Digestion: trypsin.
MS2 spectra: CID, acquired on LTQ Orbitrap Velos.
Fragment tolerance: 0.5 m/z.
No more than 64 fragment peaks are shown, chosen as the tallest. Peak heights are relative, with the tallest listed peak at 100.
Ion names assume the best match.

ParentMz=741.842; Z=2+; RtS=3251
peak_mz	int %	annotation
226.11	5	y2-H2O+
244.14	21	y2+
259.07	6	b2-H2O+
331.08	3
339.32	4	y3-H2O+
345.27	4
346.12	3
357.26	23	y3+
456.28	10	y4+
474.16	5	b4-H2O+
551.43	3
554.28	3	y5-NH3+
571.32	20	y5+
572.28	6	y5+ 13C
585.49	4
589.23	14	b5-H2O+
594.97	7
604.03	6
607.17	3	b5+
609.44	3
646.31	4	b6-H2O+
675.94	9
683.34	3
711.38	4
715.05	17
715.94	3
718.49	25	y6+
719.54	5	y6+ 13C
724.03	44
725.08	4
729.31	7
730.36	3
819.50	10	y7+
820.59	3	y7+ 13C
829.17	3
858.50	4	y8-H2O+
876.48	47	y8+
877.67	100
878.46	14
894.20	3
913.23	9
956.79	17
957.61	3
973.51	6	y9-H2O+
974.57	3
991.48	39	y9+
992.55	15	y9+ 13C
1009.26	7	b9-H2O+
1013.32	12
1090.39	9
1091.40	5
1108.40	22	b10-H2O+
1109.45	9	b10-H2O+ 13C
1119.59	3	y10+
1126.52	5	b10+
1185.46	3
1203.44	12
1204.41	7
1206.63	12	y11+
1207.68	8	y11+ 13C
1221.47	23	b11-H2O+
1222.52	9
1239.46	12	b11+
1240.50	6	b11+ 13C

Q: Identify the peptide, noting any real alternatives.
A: EM[Oxidation]SQDGTFDVLPK (prob. 0.99)